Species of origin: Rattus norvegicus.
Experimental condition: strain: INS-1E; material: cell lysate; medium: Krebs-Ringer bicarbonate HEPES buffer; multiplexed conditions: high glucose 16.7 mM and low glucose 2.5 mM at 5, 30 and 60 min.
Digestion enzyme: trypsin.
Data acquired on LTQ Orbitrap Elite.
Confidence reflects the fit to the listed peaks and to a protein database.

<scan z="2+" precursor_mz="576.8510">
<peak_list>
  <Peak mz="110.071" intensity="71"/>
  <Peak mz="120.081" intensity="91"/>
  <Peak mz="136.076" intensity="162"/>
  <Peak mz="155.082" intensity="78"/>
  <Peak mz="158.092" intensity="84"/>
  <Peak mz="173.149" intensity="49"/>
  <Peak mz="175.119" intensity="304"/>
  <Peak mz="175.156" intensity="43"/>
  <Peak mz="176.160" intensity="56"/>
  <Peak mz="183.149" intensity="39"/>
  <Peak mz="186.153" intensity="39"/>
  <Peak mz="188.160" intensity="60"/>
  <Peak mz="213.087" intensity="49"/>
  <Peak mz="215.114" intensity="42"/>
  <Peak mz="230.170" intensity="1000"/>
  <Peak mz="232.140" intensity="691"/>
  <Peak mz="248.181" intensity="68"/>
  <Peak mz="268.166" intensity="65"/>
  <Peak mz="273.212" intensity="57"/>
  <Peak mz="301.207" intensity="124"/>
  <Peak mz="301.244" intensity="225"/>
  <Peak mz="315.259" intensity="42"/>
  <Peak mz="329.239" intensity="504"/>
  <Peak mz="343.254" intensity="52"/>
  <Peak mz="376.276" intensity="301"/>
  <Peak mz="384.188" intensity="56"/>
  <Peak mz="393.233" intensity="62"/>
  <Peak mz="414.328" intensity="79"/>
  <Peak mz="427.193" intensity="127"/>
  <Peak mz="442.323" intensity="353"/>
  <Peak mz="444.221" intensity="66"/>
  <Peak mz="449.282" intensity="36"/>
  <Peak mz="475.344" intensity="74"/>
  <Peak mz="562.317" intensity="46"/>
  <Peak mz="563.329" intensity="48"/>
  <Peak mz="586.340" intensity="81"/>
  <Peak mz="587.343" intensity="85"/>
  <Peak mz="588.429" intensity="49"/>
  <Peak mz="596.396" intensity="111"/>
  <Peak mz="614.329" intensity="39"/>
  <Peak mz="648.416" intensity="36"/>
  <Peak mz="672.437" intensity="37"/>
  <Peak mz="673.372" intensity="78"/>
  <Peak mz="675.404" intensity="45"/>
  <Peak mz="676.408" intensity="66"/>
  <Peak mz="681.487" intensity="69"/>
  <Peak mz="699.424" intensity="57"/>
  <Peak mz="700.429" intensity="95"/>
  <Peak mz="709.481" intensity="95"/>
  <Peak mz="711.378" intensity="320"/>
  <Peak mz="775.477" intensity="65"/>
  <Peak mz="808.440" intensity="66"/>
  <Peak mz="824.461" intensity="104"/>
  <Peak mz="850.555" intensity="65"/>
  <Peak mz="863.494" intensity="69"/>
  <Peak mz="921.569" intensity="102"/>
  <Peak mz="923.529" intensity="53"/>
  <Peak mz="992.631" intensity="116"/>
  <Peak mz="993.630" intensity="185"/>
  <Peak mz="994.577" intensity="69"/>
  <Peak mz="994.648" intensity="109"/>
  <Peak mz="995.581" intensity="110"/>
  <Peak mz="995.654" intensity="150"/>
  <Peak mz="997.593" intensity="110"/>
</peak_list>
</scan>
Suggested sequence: [+229.1629]-VIPGLPDGR, 99%
Calculated monoisotopic mass: 1151.6865 Da; Error: +0.8 ppm; Explained intensity: 57%; Backbone bonds with an ion: 7 of 8; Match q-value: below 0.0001; Protein match: Multifunctional protein CAD (Cad, A0A8I5ZMM2); Residues: 1919-1927; Measured neutral mass: 1151.687 Da; Order not fixed by the main ion series: P6-D7
Fragment annotation:
mz,ion
175.119,y1
232.140,y2
444.221,y4
614.329,y6
711.378,y7
824.461,y8
329.239,b1
442.323,b2
596.396,b4
709.481,b5
921.569,b7
158.092,y1-17
215.114,y2-17
427.193,y4-17
301.244,a1
414.328,a2
681.487,a5
155.082,int PG
213.087,int PD
268.166,int IPG
230.170,whole tag